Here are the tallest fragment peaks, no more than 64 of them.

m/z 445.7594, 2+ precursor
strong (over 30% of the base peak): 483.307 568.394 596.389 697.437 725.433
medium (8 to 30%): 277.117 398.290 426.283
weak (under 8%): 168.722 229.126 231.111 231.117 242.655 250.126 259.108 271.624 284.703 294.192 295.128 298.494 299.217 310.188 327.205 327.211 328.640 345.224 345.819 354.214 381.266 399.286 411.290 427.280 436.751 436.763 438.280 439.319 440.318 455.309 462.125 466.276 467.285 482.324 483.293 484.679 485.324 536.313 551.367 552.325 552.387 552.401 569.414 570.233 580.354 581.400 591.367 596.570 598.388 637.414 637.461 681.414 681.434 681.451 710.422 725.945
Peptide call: RGLVGIEF
Probability: 0.98
Mods: none
Chemical formula: C41H67N11O11
Calculated monoisotopic mass: 889.5022 Da
Mass error: +2.3 ppm
Matched intensity: 83%
Cleavages seen: 5 of 7
Protein: Desmoplakin (Dsp, E9Q557)
Residues the ladder does not order: R1-L3
Peak assignments:
m/z 295.128: y2
m/z 327.211: b3
m/z 426.283: b4
m/z 483.307: b5
m/z 596.389: b6
m/z 725.433: b7
m/z 277.117: y2-18
m/z 310.188: b3-17
m/z 466.276: b5-17
m/z 354.214: b7-18^2
m/z 299.217: a3
m/z 398.290: a4
m/z 455.309: a5
m/z 568.394: a6
m/z 697.437: a7
m/z 436.751: parent-18^2
m/z 327.205: int. GLVG

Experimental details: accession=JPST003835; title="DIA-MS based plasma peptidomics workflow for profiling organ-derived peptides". Organism of origin: Mus musculus. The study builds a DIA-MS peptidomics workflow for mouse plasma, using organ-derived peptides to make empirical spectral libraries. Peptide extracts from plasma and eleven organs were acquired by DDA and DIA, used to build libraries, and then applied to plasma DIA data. Recorded for this sample: material: plasma; extract: endogenous peptide extract. No protease digestion was performed before the peptides were measured. Note that the instrument was timsTOF HT.